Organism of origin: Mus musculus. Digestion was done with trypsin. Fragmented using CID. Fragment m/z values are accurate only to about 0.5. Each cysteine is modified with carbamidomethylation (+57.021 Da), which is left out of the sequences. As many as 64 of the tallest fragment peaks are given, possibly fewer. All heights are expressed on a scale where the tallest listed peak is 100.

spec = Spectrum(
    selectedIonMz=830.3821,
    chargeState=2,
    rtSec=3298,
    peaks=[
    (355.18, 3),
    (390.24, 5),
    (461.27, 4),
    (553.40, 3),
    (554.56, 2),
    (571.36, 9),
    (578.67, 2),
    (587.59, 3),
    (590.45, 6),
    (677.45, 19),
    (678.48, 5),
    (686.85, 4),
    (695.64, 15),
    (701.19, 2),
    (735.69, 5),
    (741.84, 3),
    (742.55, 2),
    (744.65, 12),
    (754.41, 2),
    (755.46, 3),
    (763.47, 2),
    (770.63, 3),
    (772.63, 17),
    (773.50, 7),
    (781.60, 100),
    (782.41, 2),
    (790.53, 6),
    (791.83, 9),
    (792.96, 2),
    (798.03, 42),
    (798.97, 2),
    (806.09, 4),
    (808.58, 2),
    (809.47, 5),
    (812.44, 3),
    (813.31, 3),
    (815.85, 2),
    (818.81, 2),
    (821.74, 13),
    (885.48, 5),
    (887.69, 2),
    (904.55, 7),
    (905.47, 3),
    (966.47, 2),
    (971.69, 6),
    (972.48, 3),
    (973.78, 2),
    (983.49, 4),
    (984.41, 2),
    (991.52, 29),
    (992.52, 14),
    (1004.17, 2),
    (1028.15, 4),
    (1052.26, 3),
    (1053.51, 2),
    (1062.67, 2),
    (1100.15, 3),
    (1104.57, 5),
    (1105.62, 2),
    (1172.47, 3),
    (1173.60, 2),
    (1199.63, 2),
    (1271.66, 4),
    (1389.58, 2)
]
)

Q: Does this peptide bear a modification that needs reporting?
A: Yes. Modification entry: phosphorylation on S5.

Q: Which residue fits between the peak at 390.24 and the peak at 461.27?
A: The gap is 71.03, which matches alanine (A), residue mass 71.04.

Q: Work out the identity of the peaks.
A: 390.24 y4, 461.27 y5, 590.45 y6, 677.45 y7, 790.53 y8, 904.55 y9, 991.52 y10, 1104.57 y11, 1271.66 y12, 744.65 y14²⁺, 983.49 b9, 1199.63 b11, 695.64 y14-H3PO4²⁺, 571.36 b6-H3PO4, 885.48 b9-H3PO4, 966.47 b9-NH3, 972.48 b10-H3PO4, 1053.51 b10-NH3, 1172.47 b12-H3PO4, 772.63 y8-H2O or b8-H3PO4, 781.60 parent-H3PO4²⁺, 821.74 parent-H2O²⁺, 678.48 y7 isotope, 905.47 y9 isotope, 984.41 b9 isotope, 992.52 y10 isotope, 1105.62 y11 isotope

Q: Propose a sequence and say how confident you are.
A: TASES(+79.97)ISNLSEAGSVK
Estimated confidence: 0.85
Also possible: TAS(+79.97)ESISNLSEAGSVK - 0.10

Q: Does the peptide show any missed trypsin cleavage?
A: The peptide contains none.

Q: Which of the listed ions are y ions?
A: y4, y5, y6, y7, y8, y9, y10, y11, y12 and y14.

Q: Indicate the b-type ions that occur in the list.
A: b9 and b11.

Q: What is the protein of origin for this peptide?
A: CAP-Gly domain-containing linker protein 1 (Clip1, Q922J3), residues 190 to 205.